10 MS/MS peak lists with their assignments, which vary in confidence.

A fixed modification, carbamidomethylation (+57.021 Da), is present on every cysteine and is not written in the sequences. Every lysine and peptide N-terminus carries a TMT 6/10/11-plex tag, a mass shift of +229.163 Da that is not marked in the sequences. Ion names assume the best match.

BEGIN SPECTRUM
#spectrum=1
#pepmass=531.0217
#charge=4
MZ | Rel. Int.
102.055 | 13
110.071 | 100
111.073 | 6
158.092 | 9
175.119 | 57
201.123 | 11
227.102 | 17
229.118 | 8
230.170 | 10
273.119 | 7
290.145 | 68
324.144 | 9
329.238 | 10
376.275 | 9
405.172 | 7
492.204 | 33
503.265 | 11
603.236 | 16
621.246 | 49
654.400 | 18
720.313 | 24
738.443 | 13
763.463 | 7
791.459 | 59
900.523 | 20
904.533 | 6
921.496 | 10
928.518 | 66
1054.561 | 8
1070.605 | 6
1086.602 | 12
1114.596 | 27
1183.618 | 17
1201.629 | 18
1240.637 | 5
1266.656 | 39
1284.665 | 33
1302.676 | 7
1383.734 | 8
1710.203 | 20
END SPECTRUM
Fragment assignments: 175.119: y1; 290.145: y2; 405.172: y3; 492.204: y4; 621.246: y5; 720.313: y6; 329.238: b1; 654.400: b4; 791.459: b5; 928.518: b6; 1114.596: b7; 1201.629: b8; 1302.676: b9; 158.092: y1-NH3; 273.119: y2-NH3; 603.236: y5-H2O; 1183.618: b8-H2O; 1284.665: b9-H2O; 1383.734: b10-H2O; 763.463: a5; 900.523: a6; 1086.602: a7; 201.123: int. TV; 227.102: int. PE; 229.118: int. VE; 324.144: int. HW; 102.055: E immonium; 110.071: H immonium; 230.170: cleaved tag; 111.073: H immonium iso1
First choice: VVPEHHWSTVVESDDR (99%)
Backbone bonds with an ion: 13 of 15
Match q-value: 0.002
Protein match: NudC domain-containing protein 1 (NEMVEDRAFT_v1g235501, A7SHY3)

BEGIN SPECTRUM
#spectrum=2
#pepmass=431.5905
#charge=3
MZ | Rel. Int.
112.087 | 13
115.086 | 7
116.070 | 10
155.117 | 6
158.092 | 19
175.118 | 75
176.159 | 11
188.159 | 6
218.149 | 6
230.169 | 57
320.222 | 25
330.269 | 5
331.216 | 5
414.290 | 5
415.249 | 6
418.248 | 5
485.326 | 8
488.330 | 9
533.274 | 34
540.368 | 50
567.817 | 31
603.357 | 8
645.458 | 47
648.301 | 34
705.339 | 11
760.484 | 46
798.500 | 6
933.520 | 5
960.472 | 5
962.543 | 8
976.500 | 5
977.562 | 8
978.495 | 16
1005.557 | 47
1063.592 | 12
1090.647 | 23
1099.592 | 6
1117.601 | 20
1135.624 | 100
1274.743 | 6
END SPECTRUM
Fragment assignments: 175.118: y1; 645.458: y3; 760.484: y4; 962.543: y6; 331.216: b1; 418.248: b2; 533.274: b3; 648.301: b4; 1005.557: b5; 158.092: y1-NH3; 977.562: a5; 112.087: R-NH3 immonium; 230.169: cleaved tag
First choice: TSDDKLR (95%)
Backbone bonds with an ion: 6 of 6
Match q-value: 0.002
Protein match: Uncharacterized protein (NEMVEDRAFT_v1g161775, A7RR66)

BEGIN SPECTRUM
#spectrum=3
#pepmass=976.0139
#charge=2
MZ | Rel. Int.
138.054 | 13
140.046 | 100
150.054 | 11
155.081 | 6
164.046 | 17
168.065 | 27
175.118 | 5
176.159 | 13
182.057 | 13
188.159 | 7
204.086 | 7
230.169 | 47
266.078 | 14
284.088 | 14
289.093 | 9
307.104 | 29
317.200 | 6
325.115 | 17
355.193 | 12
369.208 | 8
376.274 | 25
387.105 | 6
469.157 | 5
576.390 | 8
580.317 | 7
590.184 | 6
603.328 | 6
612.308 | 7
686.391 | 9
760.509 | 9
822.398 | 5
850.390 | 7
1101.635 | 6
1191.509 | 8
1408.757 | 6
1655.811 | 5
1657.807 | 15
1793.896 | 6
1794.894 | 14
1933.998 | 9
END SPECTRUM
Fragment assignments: 376.274: y1; 576.390: y3; 760.509: y5; 1101.635: y8; 317.200: b1; 603.328: b4; 850.390: b6; 1191.509: b9; 822.398: a6; 230.169: cleaved tag
First choice: STGQSCPEDLASIK (90%)
Backbone bonds with an ion: 6 of 13
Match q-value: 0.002
Protein match: Ran-binding protein 9 (NEMVEDRAFT_v1g219682, A7SYV8)

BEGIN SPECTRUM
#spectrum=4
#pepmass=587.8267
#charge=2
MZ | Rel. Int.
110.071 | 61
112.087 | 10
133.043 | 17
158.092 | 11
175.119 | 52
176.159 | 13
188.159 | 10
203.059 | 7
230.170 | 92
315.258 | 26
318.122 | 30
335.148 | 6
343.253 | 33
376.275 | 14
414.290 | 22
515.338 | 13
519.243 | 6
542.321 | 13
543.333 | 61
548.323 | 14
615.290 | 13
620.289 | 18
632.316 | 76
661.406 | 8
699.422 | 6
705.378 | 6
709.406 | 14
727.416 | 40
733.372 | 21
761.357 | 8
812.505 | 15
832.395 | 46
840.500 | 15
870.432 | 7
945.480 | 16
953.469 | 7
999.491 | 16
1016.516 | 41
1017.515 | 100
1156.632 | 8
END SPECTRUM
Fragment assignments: nothing assigned
First choice: unassigned

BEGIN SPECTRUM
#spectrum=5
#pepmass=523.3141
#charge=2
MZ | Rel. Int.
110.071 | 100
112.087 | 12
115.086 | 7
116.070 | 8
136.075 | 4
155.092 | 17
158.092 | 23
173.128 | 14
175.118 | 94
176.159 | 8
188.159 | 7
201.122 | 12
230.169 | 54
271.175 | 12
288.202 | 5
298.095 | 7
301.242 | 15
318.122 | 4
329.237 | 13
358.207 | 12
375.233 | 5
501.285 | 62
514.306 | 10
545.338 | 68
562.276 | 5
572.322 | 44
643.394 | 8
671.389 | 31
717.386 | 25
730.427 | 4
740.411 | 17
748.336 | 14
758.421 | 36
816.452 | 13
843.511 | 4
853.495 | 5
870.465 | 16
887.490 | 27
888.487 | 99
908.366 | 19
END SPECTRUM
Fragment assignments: 175.118: y1; 288.202: y2; 375.233: y3; 545.338: y5; 501.285: b3; 572.322: b4; 671.389: b5; 758.421: b6; 158.092: y1-NH3; 271.175: y2-NH3; 358.207: y3-NH3; 740.411: b6-H2O; 853.495: b7-H2O; 643.394: a5; 730.427: a6; 514.306: parent-H2O 2+; 173.128: int. SL-CO; 201.122: int. SL; 112.087: R-NH3 immonium; 230.169: cleaved tag
First choice: DVGAVSLR (70%); alternatively VDGAVSLR (5%); alternatively something else (25%)
The order of two neighbouring residues is in doubt.

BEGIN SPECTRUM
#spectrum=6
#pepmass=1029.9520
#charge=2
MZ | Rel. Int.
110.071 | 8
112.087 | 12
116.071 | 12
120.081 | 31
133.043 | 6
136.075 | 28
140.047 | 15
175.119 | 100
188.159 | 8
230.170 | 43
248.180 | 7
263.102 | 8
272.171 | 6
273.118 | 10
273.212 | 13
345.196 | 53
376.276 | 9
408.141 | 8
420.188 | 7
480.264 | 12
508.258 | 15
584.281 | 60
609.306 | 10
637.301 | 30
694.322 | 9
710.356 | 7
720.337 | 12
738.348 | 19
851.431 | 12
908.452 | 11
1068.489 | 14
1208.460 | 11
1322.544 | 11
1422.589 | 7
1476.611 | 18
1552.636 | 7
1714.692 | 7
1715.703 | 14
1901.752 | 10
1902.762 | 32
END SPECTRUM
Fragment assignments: nothing assigned
First choice: not identified

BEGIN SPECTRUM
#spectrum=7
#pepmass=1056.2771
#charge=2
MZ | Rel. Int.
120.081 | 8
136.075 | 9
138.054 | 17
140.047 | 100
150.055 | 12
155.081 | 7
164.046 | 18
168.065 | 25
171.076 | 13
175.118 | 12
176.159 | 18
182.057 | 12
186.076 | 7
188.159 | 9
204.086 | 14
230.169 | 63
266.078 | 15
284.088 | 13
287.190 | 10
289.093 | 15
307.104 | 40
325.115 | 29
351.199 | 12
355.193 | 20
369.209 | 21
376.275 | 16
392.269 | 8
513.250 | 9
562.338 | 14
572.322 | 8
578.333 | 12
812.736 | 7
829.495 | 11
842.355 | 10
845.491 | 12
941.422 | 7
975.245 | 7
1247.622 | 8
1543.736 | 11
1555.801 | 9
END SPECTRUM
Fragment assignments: nothing assigned
First choice: none found

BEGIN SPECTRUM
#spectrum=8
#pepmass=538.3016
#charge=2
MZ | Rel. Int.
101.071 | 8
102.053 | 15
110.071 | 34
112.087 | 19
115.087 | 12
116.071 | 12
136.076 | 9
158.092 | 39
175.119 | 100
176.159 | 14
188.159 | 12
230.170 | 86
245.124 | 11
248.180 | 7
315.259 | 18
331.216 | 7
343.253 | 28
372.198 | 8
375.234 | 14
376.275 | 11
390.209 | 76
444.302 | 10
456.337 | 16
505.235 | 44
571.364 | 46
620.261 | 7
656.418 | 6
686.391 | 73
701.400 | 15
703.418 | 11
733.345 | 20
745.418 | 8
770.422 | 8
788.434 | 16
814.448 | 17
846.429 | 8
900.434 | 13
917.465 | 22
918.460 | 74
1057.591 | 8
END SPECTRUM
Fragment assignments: 175.119: y1; 390.209: y3; 505.235: y4; 620.261: y5; 733.345: y6; 343.253: b1; 456.337: b2; 571.364: b3; 686.391: b4; 814.448: b5; 158.092: y1-NH3; 245.124: y2-NH3; 372.198: y3-H2O; 315.259: a1; 101.071: Q immonium; 112.087: R-NH3 immonium; 230.170: cleaved tag
First choice: LLDDQSR (95%)
Backbone bonds with an ion: 6 of 6
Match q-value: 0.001
Protein match: Vacuolar protein sorting-associated protein 16 homolog (NEMVEDRAFT_v1g228040, A7RHU4)

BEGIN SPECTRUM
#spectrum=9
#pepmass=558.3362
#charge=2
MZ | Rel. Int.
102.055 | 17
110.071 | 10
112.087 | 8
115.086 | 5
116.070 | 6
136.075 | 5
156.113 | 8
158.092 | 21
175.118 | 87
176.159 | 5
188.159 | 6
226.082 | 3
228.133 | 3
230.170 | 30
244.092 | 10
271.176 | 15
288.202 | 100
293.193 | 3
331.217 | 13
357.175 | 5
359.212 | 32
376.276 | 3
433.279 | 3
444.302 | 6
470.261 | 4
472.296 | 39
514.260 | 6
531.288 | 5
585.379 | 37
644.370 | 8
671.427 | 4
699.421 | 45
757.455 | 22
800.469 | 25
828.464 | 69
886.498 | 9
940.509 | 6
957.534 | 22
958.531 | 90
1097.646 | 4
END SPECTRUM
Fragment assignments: 175.118: y1; 288.202: y2; 531.288: y4; 644.370: y5; 757.455: y6; 359.212: b1; 472.296: b2; 585.379: b3; 699.421: b4; 828.464: b5; 158.092: y1-NH3; 271.176: y2-NH3; 514.260: y4-NH3; 331.217: a1; 444.302: a2; 671.427: a4; 800.469: a5; 226.082: int. NE-H2O; 228.133: int. IN; 244.092: int. NE; 357.175: int. INE; 470.261: int. LINE; 102.055: E immonium; 112.087: R-NH3 immonium; 230.170: cleaved tag
First choice: ELINEIR (80%); alternatively ELLNELR (10%)
The I/L forms fit the peaks equally well.

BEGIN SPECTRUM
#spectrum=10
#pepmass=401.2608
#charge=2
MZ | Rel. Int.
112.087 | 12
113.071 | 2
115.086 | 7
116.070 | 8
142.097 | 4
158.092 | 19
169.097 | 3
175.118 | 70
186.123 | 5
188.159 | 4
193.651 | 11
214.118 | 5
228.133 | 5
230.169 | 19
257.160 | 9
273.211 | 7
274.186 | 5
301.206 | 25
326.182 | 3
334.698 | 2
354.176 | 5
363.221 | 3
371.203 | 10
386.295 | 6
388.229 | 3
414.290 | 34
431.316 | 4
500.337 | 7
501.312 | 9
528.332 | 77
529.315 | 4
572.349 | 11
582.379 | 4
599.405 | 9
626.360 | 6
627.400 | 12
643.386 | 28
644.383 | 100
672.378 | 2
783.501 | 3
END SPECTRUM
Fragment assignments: nothing assigned
First choice: no peptide assigned

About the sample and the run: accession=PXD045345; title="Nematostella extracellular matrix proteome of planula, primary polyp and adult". Sample source (organism): Nematostella vectensis. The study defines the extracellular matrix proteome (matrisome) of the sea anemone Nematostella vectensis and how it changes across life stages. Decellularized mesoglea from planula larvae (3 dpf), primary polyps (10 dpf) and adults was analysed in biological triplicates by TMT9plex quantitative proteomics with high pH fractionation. The enzyme used for digestion was trypsin. Note that the instrument was Q Exactive.